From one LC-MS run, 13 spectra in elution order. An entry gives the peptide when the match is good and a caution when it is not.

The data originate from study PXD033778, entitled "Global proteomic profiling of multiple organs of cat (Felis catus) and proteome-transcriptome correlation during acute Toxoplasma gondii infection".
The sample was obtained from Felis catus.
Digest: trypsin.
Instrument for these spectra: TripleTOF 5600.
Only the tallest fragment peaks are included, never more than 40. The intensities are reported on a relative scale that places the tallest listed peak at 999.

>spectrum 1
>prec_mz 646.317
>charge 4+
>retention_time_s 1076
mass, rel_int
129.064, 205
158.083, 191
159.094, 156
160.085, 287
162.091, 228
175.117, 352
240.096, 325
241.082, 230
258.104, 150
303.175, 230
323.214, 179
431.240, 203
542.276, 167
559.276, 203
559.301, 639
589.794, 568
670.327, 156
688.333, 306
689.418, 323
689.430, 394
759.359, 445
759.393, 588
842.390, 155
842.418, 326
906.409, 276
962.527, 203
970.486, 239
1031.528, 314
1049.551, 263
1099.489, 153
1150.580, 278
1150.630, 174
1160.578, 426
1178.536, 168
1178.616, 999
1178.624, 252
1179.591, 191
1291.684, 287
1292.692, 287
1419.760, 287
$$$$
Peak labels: 175.117 (y1), 303.175 (y2), 431.240 (y3), 559.301 (y4), 688.333 (y5), 906.409 (y7), 689.430 (b3), 962.527 (b6), 1049.551 (b7), 1178.616 (b8), 589.794 (b8(2+)), 1291.684 (b9), 1419.760 (b10), 542.276 (y4-NH3), 670.327 (y5-H2O), 842.418 (y7-CH4SO), 1031.528 (b7-H2O), 1160.578 (b8-H2O), 1292.692 (b9 isotope)
Peptide: [iTRAQ8plex]-RLDGESSELQEQM[Oxidation]AEQQQR
Certainty: 99%
Could also be: none found
Calculated mass: 2581.2345 Da | Intensity explained: 57% | Protein match: Myosin heavy chain 14 (MYH14, A0ABI8A7B1)

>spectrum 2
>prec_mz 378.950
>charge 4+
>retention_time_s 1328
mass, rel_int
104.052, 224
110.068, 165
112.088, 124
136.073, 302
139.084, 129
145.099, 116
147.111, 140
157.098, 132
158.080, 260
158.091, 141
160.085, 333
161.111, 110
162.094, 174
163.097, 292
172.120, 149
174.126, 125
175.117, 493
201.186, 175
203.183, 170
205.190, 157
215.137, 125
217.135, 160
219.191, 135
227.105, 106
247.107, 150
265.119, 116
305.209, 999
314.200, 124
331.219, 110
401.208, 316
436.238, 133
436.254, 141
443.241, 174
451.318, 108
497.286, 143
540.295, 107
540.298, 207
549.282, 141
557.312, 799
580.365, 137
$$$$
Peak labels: 175.117 (y1), 331.219 (y2), 557.312 (y4), 436.254 (b1), 158.091 (y1-NH3), 443.241 (y3-NH3), 540.295 (y4-NH3), 104.052 (imm. M), 112.088 (imm. R-NH3), 136.073 (imm. Y)
Peptide: [iTRAQ8plex]-MIEYDPERR
Certainty: 99%
Could also be: none found
Calculated mass: 1511.7709 Da | Intensity explained: 31% | Protein match: H/ACA ribonucleoprotein complex subunit DKC1 (DKC1, A0ABI7VTA7)

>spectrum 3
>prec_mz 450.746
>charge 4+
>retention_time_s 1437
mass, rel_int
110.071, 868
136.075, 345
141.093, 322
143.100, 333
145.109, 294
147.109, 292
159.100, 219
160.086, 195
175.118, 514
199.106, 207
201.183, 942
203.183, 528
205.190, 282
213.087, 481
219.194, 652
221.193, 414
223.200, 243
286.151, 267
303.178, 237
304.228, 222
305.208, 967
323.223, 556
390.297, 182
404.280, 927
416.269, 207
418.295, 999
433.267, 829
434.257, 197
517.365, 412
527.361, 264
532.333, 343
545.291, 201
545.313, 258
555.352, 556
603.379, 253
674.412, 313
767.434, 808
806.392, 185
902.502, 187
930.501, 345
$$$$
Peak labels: 175.118 (y1), 303.178 (y2), 416.269 (y3), 545.313 (y4), 418.295 (b1), 555.352 (b2), 767.434 (b4), 930.501 (b5), 286.151 (y2-NH3), 390.297 (a1), 527.361 (a2), 902.502 (a5), 110.071 (imm. H), 136.075 (imm. Y)
Peptide: [iTRAQ8plex]-LHPDYVPEEIQR
Certainty: 99%
Could also be: none found
Calculated mass: 1798.9521 Da | Intensity explained: 36% | Protein match: MICAL like 2 (MICALL2, A0ABI7WA07)

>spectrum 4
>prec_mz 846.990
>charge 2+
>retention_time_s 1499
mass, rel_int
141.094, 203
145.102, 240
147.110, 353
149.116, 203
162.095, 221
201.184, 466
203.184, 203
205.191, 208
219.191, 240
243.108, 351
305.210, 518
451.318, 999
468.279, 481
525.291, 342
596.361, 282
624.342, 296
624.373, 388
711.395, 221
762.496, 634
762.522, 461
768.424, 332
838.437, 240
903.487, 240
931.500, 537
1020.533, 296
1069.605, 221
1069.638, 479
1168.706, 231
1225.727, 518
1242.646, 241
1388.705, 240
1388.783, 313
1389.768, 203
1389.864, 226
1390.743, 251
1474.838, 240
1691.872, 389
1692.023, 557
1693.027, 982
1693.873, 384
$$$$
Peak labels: 451.318 (y1), 762.496 (y4), 1069.605 (y7), 1168.706 (y8), 1225.727 (y9), 468.279 (b1), 525.291 (b2), 624.373 (b3), 711.395 (b4), 768.424 (b5), 931.500 (b6), 1242.646 (b9), 596.361 (a3), 903.487 (a6)
Peptide: [iTRAQ8plex]-YGVSGYPTLK[iTRAQ8plex]
Certainty: 99%
Could also be: none found
Calculated mass: 1691.9708 Da | Intensity explained: 39% | Protein match: Protein disulfide-isomerase (PDIA3, A0ABI8ACP4)

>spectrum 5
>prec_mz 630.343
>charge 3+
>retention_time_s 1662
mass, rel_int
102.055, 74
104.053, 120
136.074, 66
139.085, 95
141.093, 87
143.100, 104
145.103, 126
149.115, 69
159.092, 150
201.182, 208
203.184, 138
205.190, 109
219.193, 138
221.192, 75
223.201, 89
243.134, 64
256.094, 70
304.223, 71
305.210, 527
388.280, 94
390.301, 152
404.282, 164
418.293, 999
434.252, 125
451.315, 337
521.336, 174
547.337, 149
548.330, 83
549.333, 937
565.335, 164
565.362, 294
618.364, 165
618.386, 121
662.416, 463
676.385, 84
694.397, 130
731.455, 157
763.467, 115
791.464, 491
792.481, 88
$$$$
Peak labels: 451.315 (y1), 565.362 (y2), 694.397 (y3), 418.293 (b1), 549.333 (b2), 662.416 (b3), 791.464 (b4), 548.330 (y2-NH3), 676.385 (y3-H2O), 390.301 (a1), 521.336 (a2), 763.467 (a4), 243.134 (internal IE), 102.055 (imm. E), 104.053 (imm. M), 305.210 (whole tag)
Peptide: [iTRAQ8plex]-LMIEMDGTENK[iTRAQ8plex]
Certainty: 90%
Could also be: none found
Calculated mass: 1887.9895 Da | Intensity explained: 64% | Protein match: phosphopyruvate hydratase (ENO1, A0ABI8AHC4)

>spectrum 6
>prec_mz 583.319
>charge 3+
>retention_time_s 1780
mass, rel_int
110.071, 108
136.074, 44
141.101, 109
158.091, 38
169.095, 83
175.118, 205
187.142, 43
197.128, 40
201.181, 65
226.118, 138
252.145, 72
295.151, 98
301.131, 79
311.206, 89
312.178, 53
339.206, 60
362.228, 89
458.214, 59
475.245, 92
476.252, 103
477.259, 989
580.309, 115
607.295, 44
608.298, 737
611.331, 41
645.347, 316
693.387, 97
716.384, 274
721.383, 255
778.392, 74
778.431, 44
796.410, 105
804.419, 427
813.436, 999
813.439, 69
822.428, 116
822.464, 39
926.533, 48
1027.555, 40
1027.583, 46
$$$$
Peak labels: 175.118 (y1), 312.178 (y2), 475.245 (y3), 645.347 (y5), 716.384 (y6), 813.436 (y7), 926.533 (y8), 1027.555 (y9), 362.228 (b1), 477.259 (b2), 608.298 (b3), 721.383 (b4), 822.428 (b5), 158.091 (y1-NH3), 295.151 (y2-NH3), 458.214 (y3-NH3), 796.410 (y7-NH3), 804.419 (b5-H2O), 778.431 (b12-H2O(2+)), 580.309 (a3), 693.387 (a4), 141.101 (internal PA-CO), 169.095 (internal PA), 226.118 (internal PAG), 301.131 (internal YH), 110.071 (imm. H), 136.074 (imm. Y)
Peptide: [iTRAQ8plex]-GDMITLPAGIYHR
Certainty: 99%
Could also be: none found
Calculated mass: 1746.9394 Da | Intensity explained: 88% | Protein match: Acireductone dioxygenase (ADI1, A0ABI7VQ95)

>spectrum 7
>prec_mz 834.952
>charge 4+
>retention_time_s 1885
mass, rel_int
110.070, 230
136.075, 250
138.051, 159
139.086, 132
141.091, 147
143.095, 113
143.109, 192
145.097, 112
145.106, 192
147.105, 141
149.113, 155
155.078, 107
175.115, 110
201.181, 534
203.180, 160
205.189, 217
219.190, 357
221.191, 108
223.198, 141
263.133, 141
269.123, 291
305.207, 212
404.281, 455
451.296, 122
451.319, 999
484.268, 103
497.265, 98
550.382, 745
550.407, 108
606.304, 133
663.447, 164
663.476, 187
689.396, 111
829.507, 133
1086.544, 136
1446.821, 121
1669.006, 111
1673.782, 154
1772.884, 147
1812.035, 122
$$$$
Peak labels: 451.319 (y1), 550.382 (y2), 663.476 (y3), 404.281 (b1), 1446.821 (b11), 1086.544 (b18(2+)), 269.123 (internal PGN)
Peptide: [iTRAQ8plex]-VSATENSLAIRPTPAEDDSPGNFLVK[iTRAQ8plex]
Certainty: 60%
Could also be: none of these, 40%

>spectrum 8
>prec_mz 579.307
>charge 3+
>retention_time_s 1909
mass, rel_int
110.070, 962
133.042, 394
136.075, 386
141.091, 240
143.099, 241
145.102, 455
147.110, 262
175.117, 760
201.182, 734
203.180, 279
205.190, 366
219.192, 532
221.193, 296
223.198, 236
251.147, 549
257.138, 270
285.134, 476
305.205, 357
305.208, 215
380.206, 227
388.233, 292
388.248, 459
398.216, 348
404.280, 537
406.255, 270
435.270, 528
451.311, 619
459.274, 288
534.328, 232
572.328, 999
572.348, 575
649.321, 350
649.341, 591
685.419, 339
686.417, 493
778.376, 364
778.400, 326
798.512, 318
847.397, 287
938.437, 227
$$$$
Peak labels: 175.117 (y1), 435.270 (y3), 572.328 (y4), 685.419 (y5), 798.512 (y6), 406.255 (b1), 534.328 (b2), 649.341 (b3), 778.400 (b4), 938.437 (b5), 110.070 (imm. H), 133.042 (imm. C(cam))
Peptide: [iTRAQ8plex]-TQDEC[Carbamidomethyl]ILHFLR
Certainty: 99%
Could also be: none found
Calculated mass: 1734.9030 Da | Intensity explained: 36%

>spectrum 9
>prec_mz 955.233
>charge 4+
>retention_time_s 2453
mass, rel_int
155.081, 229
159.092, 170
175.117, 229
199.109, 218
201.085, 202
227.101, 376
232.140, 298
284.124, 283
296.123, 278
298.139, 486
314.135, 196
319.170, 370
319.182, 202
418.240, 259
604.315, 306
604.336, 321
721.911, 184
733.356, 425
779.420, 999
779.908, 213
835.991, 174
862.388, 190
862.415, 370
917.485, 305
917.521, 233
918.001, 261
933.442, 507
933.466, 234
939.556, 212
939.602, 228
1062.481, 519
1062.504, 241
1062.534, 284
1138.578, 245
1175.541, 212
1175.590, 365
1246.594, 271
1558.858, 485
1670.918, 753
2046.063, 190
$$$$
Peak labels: 175.117 (y1), 232.140 (y2), 319.170 (y3), 418.240 (y4), 604.315 (y5), 733.356 (y6), 862.415 (y7), 933.442 (y8), 1062.481 (y9), 1175.590 (y10), 1246.594 (y11), 939.556 (b3), 721.911 (b7(2+)), 779.420 (b8(2+)), 1670.918 (b9), 917.485 (b10(2+)), 2046.063 (b12), 155.081 (internal GP), 199.109 (internal PE-CO), 201.085 (internal EA), 227.101 (internal PE), 284.124 (internal GPE), 296.123 (internal PDT-H2O), 298.139 (internal PEA), 314.135 (internal PDT), 159.092 (imm. W)
Peptide: [iTRAQ8plex]-K[iTRAQ8plex]SDLFQDDLYPDTAGPEAALEAEEWVSGR
Certainty: 99%
Could also be: none found
Calculated mass: 3816.8944 Da | Intensity explained: 72% | Protein match: Coronin (CORO1B, A0ABI8A6A9)

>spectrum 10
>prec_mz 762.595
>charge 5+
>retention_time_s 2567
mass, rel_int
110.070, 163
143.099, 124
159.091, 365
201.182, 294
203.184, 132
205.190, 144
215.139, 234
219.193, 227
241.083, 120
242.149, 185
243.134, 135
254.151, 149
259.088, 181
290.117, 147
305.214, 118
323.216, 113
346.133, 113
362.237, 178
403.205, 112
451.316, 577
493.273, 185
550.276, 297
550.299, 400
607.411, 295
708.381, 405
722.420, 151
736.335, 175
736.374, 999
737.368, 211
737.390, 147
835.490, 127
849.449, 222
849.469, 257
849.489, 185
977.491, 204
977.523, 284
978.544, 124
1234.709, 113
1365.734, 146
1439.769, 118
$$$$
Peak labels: 451.316 (y1), 607.411 (y3), 362.237 (b1), 493.273 (b2), 550.299 (b3), 736.374 (b4), 849.469 (b5), 977.523 (b6), 1439.769 (y10-NH3), 708.381 (a4), 215.139 (internal EL-CO), 242.149 (internal IQ), 243.134 (internal EL), 110.070 (imm. H), 159.091 (imm. W), 305.214 (whole tag)
Peptide: [iTRAQ8plex]-GMGWIQFSSEEELQNALQQENHIIDGVK[iTRAQ8plex]
Certainty: 90%
Could also be: none found
Calculated mass: 3807.9351 Da | Intensity explained: 55% | Protein match: SRA stem-loop interacting RNA binding protein (SLIRP, A0ABI7XXB9)

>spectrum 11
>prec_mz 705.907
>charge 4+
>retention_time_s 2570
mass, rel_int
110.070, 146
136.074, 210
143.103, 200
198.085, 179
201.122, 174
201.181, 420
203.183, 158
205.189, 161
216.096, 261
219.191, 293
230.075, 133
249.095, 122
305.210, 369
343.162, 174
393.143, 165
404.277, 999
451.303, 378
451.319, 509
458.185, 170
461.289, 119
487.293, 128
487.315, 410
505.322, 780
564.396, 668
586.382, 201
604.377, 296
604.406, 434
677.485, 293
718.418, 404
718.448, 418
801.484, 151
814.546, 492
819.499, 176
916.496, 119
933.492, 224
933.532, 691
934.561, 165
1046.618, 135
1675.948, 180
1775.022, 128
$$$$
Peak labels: 451.319 (y1), 564.396 (y2), 677.485 (y3), 814.546 (y4), 1675.948 (y11), 1775.022 (y12), 404.277 (b1), 505.322 (b2), 604.406 (b3), 718.448 (b4), 819.499 (b5), 933.532 (b6), 1046.618 (b7), 487.315 (b2-H2O), 586.382 (b3-H2O), 801.484 (b5-H2O), 916.496 (b6-NH3), 201.122 (internal TV), 216.096 (internal NT), 230.075 (internal ND), 343.162 (internal DLN), 393.143 (internal NDY), 110.070 (imm. H), 136.074 (imm. Y)
Peptide: [iTRAQ8plex]-VTVNTNIVDLNDYLQHILK[iTRAQ8plex]
Certainty: 99%
Could also be: none found
Calculated mass: 2819.6007 Da | Intensity explained: 68% | Protein match: Coatomer subunit beta (COPB1, A0ABI7YNT6)

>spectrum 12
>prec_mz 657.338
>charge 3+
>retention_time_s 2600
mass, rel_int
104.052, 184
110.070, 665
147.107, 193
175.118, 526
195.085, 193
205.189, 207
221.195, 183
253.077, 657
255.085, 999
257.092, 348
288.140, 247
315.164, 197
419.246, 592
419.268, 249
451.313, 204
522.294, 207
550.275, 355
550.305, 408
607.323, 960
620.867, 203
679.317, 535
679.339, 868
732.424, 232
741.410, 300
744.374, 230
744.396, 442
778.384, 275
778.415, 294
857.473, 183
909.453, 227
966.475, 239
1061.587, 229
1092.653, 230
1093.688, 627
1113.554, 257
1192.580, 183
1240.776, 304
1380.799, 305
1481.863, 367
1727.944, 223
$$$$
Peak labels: 175.118 (y1), 607.323 (y5), 744.374 (y6), 857.473 (y7), 1192.580 (y10), 550.305 (b2), 679.339 (b3), 778.415 (b4), 909.453 (b5), 966.475 (b6), 1113.554 (b7), 522.294 (a2), 288.140 (internal VMG), 104.052 (imm. M), 110.070 (imm. H)
Peptide: [iTRAQ8plex]-NMEVMGFLHGIFDR
Certainty: 99%
Could also be: none found
Calculated mass: 1968.9857 Da | Intensity explained: 40% | Protein match: Importin N-terminal domain-containing protein (IPO11, A0ABI7YJ41)

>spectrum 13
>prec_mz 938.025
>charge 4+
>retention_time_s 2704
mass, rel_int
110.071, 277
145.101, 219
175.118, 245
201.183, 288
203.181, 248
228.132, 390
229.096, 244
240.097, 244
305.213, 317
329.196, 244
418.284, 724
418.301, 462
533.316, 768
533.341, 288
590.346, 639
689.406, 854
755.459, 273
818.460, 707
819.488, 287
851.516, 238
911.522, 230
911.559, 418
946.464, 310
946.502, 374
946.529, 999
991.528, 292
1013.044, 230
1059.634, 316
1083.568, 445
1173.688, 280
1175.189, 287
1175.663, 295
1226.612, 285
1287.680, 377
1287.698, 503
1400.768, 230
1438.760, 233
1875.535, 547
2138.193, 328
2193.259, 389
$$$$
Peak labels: 175.118 (y1), 329.196 (y3), 911.559 (y8), 418.301 (b1), 533.316 (b2), 590.346 (b3), 689.406 (b4), 818.460 (b5), 946.502 (b6), 1287.680 (b9), 1400.768 (b10), 305.213 (whole tag)
Peptide: [iTRAQ8plex]-IDGVEQLNNILVIGMTNRPDLIDEALLRPGR
Certainty: 90%
Could also be: none found
Calculated mass: 3748.0612 Da | Intensity explained: 37% | Protein match: Vesicle-fusing ATPase (NSF, A0ABI7Y1H0)